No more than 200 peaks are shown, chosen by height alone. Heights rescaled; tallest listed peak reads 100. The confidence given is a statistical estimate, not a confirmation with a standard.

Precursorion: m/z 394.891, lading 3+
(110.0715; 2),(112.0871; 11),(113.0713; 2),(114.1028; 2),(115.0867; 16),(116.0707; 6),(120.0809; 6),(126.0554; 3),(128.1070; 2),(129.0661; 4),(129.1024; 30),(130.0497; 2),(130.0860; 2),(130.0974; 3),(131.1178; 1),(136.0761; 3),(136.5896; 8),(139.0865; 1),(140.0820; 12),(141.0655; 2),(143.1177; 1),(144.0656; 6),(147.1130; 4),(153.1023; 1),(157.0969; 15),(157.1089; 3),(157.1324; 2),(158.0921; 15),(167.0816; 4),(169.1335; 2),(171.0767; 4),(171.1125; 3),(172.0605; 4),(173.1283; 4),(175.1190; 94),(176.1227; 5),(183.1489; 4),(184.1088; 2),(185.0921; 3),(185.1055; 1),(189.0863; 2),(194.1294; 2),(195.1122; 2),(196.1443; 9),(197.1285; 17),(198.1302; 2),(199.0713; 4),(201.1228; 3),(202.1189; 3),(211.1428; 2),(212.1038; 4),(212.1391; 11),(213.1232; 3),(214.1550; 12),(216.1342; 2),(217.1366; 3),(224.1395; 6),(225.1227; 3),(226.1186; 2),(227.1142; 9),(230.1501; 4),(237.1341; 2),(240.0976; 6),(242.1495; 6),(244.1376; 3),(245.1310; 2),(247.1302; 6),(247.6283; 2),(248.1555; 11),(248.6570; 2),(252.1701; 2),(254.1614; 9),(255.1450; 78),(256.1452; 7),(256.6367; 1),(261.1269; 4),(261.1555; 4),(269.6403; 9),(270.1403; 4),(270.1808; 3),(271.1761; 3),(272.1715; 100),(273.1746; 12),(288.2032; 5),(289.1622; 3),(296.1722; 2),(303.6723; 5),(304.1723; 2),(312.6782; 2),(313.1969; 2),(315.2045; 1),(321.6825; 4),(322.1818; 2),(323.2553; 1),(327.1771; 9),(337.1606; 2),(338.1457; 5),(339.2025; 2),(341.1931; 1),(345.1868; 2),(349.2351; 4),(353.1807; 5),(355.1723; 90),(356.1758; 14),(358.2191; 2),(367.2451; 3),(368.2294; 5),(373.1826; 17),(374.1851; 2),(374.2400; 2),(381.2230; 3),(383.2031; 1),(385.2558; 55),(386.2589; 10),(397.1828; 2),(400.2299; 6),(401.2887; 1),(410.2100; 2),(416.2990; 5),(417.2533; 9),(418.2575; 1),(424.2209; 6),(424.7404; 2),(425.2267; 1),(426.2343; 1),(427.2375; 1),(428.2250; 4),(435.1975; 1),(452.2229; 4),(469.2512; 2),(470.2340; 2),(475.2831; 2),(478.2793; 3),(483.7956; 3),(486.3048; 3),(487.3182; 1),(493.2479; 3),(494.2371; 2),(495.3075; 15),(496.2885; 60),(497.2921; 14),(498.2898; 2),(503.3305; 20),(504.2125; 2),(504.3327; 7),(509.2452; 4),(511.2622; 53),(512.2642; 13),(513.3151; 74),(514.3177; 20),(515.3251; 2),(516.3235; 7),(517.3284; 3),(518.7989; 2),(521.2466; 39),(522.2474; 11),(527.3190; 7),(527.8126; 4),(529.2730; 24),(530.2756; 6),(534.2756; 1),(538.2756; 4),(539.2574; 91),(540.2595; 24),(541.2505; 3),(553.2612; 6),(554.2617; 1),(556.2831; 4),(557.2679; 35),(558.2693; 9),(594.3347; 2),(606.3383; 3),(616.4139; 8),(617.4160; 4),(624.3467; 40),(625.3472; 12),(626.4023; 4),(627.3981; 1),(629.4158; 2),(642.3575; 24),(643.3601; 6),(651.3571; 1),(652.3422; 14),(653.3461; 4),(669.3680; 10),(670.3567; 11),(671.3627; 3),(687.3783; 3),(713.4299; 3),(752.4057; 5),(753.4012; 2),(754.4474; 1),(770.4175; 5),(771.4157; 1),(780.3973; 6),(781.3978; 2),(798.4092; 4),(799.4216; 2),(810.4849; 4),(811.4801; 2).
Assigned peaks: 175.1190 y1 +R | 272.1715 y2 +P | 136.5896 y2²⁺ | 385.2558 y3 +L | 513.3151 y4 +Q | 626.4023 y5 +I | 713.4299 y6 +S | 810.4849 y7 +P | 483.7956 y8²⁺ +R | 373.1826 b3 +ESR | 470.2340 b4 +P | 557.2679 b5 +S | 670.3567 b6 +I | 798.4092 b7 +Q | 157.1089 y1-H2O | 158.0921 y1-NH3 | 254.1614 y2-H2O | 255.1450 y2-NH3 | 367.2451 y3-H2O | 368.2294 y3-NH3 | 495.3075 y4-H2O | 496.2885 y4-NH3 | 475.2831 y8-NH3²⁺ | 518.7989 y9-NH3²⁺ | 199.0713 b2-H2O | 355.1723 b3-H2O | 452.2229 b4-H2O | 539.2574 b5-H2O | 652.3422 b6-H2O | 780.3973 b7-H2O | 189.0863 a2 | 345.1868 a3 | 529.2730 a5 | 642.3575 a6 | 770.4175 a7 | 157.0969 PS-CO internal | 167.0816 PS-H2O internal | 173.1283 SI-CO internal | 183.1489 LP-CO internal | 185.0921 PS internal | 201.1228 SI internal | 211.1428 LP internal | 214.1550 IQ-CO internal | 242.1495 IQ internal | 339.2025 QLP internal | 341.1931 SRP internal | 426.2343 PSIQ internal | 428.2250 SRPS internal | 112.0871 immonium R-NH3 | 176.1227 y1+i | 273.1746 y2+i | 356.1758 b3-H2O+i | 374.1851 b3+i | 386.2589 y3+i | 497.2921 y4-NH3+i | 514.3177 y4+i | 515.3251 y4+2i | 530.2756 a5+i | 540.2595 b5-H2O+i | 558.2693 b5+i | 643.3601 a6+i | 653.3461 b6-H2O+i | 671.3627 b6+i | 771.4157 a7+i | 781.3978 b7-H2O+i
Putative peptide: ESRPSIQLPR
Certainty: firm, 99%
Modified residues: none | Molecular formula: C50H87N17O16 | Calculated mass: 1181.6517 Da | Bond coverage: 8 of 9 | Precursor neutral mass: 1181.651 Da | Stretches of unproven order: E1-S2

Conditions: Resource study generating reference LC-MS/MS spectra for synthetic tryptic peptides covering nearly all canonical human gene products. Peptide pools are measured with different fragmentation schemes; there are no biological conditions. Experimental condition: run type: standard. The fragmentation method was HCD. Source: synthetic peptides.